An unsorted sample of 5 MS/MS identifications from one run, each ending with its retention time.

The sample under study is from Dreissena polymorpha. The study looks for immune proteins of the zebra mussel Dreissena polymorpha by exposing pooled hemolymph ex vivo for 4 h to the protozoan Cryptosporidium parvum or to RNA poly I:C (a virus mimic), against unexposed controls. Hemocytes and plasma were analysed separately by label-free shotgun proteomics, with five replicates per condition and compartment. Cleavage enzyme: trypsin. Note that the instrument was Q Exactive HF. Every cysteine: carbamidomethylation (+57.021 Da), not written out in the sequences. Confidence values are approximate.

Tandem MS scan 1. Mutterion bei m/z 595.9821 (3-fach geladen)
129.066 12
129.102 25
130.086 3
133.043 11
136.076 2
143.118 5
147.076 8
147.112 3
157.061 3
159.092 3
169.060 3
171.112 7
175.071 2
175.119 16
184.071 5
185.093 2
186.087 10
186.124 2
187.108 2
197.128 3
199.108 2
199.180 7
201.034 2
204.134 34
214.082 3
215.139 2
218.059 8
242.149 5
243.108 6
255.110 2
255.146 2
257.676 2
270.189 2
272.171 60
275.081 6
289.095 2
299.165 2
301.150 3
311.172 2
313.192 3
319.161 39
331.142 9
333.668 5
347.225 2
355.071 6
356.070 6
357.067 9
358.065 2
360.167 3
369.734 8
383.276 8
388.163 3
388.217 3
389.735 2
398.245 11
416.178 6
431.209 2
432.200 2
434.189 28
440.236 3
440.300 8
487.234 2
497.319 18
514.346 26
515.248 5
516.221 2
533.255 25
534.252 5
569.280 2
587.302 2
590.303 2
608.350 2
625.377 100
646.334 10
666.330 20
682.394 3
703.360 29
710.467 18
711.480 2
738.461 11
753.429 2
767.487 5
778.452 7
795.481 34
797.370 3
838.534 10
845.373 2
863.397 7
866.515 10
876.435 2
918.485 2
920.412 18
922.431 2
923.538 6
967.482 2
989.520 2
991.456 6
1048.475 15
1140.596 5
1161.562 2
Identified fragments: 129.066 = int GA; 129.102 = y_1-H2O; 130.086 = y_1-NH3; 133.043 = immonium C(cam); 143.118 = int LG-CO; 147.112 = y_1; 171.112 = int LG; 186.087 = int GQ; 186.124 = y_2-H2O; 187.108 = y_2-NH3; 204.134 = y_2; 218.059 = int GC; 242.149 = int QL; 243.108 = int GGQ; 270.189 = b_2; 275.081 = int GCG; 289.095 = int AGC; 301.150 = y_3-H2O; 313.192 = b_6^2; 319.161 = y_3; 331.142 = int CGL; 369.734 = b_7^2; 383.276 = b_3; 388.163 = int GCGL; 389.735 = b_8-NH3^2; 398.245 = b_8^2; 416.178 = y_4-H2O; 432.200 = y_8^2; 434.189 = y_4; 440.300 = b_4; 497.319 = b_5; 515.248 = y_5-H2O; 533.255 = y_5; 590.303 = parent-NH3^3; 608.350 = b_6-NH3; 625.377 = b_6; 646.334 = y_6; 703.360 = y_7; 710.467 = a_7; 738.461 = b_7; 767.487 = a_8; 778.452 = b_8-NH3; 795.481 = b_8; 845.373 = y_8-H2O; 863.397 = y_8; 866.515 = b_9; 920.412 = y_9; 923.538 = b_10; 991.456 = y_10; 1048.475 = y_11; 1140.596 = b_12; 1161.562 = y_12
Top candidate: RILGGQLGAGCGLVDN[+0.9840]GK
Match confidence: very strong
Could also be: nothing close
RT: 52.5 min

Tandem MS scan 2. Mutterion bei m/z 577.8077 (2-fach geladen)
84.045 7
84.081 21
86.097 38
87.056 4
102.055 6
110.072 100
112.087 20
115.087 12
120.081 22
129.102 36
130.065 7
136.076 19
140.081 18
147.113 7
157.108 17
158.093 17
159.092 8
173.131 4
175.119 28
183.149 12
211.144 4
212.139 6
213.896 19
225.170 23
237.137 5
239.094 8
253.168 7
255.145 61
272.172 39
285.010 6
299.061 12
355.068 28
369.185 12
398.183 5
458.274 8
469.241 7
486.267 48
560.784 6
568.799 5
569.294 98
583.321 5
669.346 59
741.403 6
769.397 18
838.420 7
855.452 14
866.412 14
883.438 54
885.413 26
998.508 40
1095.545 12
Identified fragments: 84.045 = immonium E-H2O; 86.097 = immonium L/I; 87.056 = immonium N; 102.055 = immonium E; 112.087 = immonium R-NH3; 157.108 = y_1-H2O; 158.093 = y_1-NH3; 159.092 = immonium W; 175.119 = y_1; 253.168 = b_2-NH3; 255.145 = y_2-NH3; 272.172 = y_2; 369.185 = y_3-NH3; 398.183 = int PWN; 458.274 = a_4; 469.241 = b_4-NH3; 486.267 = b_4; 568.799 = parent-H2O^2; 569.294 = parent-NH3^2; 583.321 = b_5; 669.346 = y_5; 741.403 = a_6; 769.397 = b_6; 855.452 = a_7; 866.412 = b_7-NH3; 883.438 = b_7; 885.413 = y_7; 998.508 = y_8
Top candidate: RLSEPWNPR
Match confidence: very strong
Could also be: nothing close
RT: 36.8 min

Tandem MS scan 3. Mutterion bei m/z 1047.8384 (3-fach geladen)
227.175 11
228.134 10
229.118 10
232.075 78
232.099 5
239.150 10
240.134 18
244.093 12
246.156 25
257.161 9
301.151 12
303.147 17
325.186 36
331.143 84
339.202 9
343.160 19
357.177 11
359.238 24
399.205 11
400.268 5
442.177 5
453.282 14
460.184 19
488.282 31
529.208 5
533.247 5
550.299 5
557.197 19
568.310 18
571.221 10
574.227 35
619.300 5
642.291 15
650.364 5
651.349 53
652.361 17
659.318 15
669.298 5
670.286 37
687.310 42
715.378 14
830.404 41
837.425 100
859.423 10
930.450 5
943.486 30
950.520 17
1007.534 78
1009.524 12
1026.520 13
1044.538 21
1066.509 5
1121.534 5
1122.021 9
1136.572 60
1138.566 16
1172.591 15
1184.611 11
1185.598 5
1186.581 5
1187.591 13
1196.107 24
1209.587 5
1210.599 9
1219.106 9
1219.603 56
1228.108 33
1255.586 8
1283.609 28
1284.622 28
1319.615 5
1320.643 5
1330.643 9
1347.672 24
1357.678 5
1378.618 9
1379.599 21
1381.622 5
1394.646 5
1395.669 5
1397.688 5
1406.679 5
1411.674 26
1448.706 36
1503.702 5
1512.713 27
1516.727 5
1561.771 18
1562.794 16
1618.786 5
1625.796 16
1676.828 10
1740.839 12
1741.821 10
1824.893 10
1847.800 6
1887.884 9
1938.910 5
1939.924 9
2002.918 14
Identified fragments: 228.134 = int NI; 229.118 = int VE; 232.075 = b_2; 244.093 = int EN; 246.156 = y_2; 257.161 = int QK; 303.147 = a_3; 325.186 = int NIP; 331.143 = b_3; 343.160 = int VEN; 357.177 = int ENI; 359.238 = y_3; 442.177 = b_4-H2O; 453.282 = int PVQK; 460.184 = b_4; 488.282 = y_4; 557.197 = b_5-NH3; 568.310 = int PVQKD; 574.227 = b_5; 619.300 = b_11-NH3^2; 651.349 = y_5; 659.318 = a_6; 669.298 = b_6-H2O; 670.286 = b_6-NH3; 687.310 = b_6; 715.378 = int PVQKDF; 837.425 = y_6; 950.520 = y_7; 1007.534 = y_8; 1121.534 = y_18-NH3^2; 1136.572 = y_9; 1196.107 = y_20-CH4SO^2; 1219.106 = y_20-H2O^2; 1219.603 = y_20-NH3^2; 1228.108 = y_20^2; 1283.609 = y_10; 1284.622 = y_21^2; 1347.672 = y_11-CH4SO; 1394.646 = y_11-NH3; 1397.688 = y_23-NH3^2; 1411.674 = y_11; 1448.706 = b_24^2; 1512.713 = y_12; 1516.727 = b_13; 1625.796 = y_13; 1676.828 = y_14-CH4SO; 1740.839 = y_14; 1887.884 = y_15; 1938.910 = y_16-CH4SO; 1939.924 = y_16-CH4SO iso1; 2002.918 = y_16
Top candidate: CAVENIPVQKDFDLTQM[+15.9949]EGIWYEIAR
Match confidence: very strong
Could also be: nothing close
RT: 81.1 min

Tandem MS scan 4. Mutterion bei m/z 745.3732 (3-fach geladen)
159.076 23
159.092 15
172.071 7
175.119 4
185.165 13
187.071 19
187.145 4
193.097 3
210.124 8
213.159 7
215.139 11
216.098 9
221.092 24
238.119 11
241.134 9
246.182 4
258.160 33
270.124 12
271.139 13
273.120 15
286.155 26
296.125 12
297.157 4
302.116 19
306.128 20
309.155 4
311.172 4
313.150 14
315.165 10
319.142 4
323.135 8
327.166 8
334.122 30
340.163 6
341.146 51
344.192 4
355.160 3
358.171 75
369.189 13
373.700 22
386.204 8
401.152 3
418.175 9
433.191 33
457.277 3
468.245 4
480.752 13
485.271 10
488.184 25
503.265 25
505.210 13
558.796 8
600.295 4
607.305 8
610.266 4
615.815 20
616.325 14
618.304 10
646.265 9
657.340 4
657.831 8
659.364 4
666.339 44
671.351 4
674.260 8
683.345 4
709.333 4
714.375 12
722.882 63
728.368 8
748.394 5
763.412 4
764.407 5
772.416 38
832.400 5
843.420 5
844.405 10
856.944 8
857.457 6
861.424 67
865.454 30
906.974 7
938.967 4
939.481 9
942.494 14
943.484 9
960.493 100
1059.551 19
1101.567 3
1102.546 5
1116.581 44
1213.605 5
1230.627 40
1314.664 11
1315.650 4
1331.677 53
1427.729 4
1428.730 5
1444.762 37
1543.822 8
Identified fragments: 159.076 = a_2; 159.092 = immonium W; 172.071 = int NG; 185.165 = int VL-CO; 187.071 = b_2; 187.145 = int LT-CO; 213.159 = int VL; 215.139 = int LT; 216.098 = int TN; 246.182 = y_2; 258.160 = int WV-CO; 271.139 = int NGV; 273.120 = int TNG; 286.155 = int WV; 306.128 = int M[+15.9949]W-CO; 319.142 = int K[+43.0058]M[+15.9949]; 334.122 = int M[+15.9949]W; 340.163 = b_3-H2O; 341.146 = b_3-NH3; 358.171 = b_3; 373.700 = y_6^2; 386.204 = int LTNG; 433.191 = int M[+15.9949]WV; 480.752 = y_8^2; 488.184 = b_4-NH3; 503.265 = y_4; 505.210 = b_4; 558.796 = y_10^2; 607.305 = y_11-NH3^2; 615.815 = y_11^2; 657.340 = y_12-H2O^2; 657.831 = y_12-NH3^2; 659.364 = y_5; 666.339 = y_12^2; 674.260 = b_5-NH3; 714.375 = y_13-NH3^2; 722.882 = y_13^2; 763.412 = y_14-H2O^2; 772.416 = y_14^2; 843.420 = y_7-H2O; 844.405 = y_7-NH3; 856.944 = y_15-NH3^2; 861.424 = y_7; 865.454 = y_15^2; 906.974 = y_16-CH4SO^2; 938.967 = y_16^2; 960.493 = y_8; 1059.551 = y_9; 1116.581 = y_10; 1213.605 = y_11-NH3; 1230.627 = y_11; 1331.677 = y_12; 1427.729 = y_13-NH3; 1428.730 = y_13-NH3 iso1; 1444.762 = y_13; 1543.822 = y_14
Top candidate: DAK[+43.0058]M[+15.9949]WVLTNGVVDSRPCVK
Match confidence: strong
Could also be: nothing close
RT: 67.5 min

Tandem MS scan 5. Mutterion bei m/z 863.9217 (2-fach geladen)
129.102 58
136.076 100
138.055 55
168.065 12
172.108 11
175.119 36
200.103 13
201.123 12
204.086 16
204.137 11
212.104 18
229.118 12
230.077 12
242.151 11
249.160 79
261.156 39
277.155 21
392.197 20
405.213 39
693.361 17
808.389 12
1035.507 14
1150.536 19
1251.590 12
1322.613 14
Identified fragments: 129.102 = y_1-H2O; 136.076 = immonium Y; 172.108 = int QA-CO; 200.103 = int QA; 201.123 = int LD-CO; 229.118 = int LD; 230.077 = int N[+0.9840]N; 242.151 = int LQ; 249.160 = a_2; 261.156 = y_2; 277.155 = b_2; 392.197 = y_3; 405.213 = b_3; 693.361 = y_6; 808.389 = y_7; 1035.507 = y_9; 1150.536 = y_10; 1251.590 = y_11; 1322.613 = y_12
Top candidate: YLQATN[+0.9840]NLDSTIMNK
Match confidence: strong
Could also be: YLQATNN[+0.9840]LDSTIMNK (very weak)
The site of the modification is ambiguous.
RT: 60.9 min